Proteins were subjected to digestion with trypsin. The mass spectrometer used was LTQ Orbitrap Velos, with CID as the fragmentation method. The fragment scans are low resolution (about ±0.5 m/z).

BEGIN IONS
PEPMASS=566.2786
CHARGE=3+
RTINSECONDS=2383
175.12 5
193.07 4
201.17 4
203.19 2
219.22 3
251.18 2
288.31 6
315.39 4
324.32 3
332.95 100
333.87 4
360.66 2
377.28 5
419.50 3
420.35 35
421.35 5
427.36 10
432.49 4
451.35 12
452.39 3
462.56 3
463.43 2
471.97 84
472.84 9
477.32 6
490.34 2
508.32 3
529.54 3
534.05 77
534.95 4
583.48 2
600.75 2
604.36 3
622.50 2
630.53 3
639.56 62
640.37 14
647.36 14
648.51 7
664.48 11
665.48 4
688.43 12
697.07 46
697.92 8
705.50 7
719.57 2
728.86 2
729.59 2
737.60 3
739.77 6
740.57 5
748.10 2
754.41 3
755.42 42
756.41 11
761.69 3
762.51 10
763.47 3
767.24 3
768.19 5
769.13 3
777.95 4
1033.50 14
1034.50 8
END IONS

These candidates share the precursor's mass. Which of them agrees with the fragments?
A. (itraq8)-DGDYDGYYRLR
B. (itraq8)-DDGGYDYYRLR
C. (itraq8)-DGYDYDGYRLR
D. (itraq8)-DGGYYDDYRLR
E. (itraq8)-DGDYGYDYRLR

C
The number of matched b and y ions is 9 for A, 7 for B, 14 for C, 10 for D and 9 for E.

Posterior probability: 99%
Peak annotations: 175.12 (y1+); 288.31 (y2+); 332.95 (y5++); 420.35 (b1+); 421.35 (b1+ 13C); 427.36 (y3-NH3+); 471.97 (y7++); 477.32 (b2+); 639.56 (y10++); 647.36 (y5-NH3+); 648.51 (y5-NH3+ 13C); 664.48 (y5+); 665.48 (y5+ 13C); 705.50 (b9++); 755.42 (b4+); 756.41 (b4+ 13C); 1033.50 (b6+); 1034.50 (b6+ 13C)